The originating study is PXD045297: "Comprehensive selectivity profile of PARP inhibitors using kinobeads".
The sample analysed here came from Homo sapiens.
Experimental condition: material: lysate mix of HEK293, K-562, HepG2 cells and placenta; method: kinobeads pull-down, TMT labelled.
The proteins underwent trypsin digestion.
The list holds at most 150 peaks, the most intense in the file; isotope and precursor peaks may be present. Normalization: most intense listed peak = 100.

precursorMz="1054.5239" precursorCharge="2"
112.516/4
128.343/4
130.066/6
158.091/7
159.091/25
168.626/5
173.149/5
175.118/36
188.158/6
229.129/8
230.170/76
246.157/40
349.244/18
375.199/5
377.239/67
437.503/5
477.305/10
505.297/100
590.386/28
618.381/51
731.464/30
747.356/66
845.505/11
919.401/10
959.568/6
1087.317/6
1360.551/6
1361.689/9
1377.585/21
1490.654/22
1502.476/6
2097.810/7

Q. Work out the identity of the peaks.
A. [(175.118, "y1"), (246.157, "y2"), (375.199, "y3"), (747.356, "y5"), (919.401, "y7"), (1377.585, "y11"), (1490.654, "y12"), (377.239, "b1"), (505.297, "b2"), (618.381, "b3"), (731.464, "b4"), (845.505, "b5"), (1361.689, "b10"), (158.091, "y1-NH3"), (229.129, "y2-NH3"), (1360.551, "y11-NH3"), (349.244, "a1"), (477.305, "a2"), (590.386, "a3"), (159.091, "imm W"), (230.170, "cleaved tag")]

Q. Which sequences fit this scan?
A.
#1 [TMT6plex]-FQIINNTEGDWWEAR: 99%

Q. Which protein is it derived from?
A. Tyrosine-protein kinase Yes (YES1, P07947), residues 118 to 132.

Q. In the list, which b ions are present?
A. b1, b2, b3, b4, b5 and b10.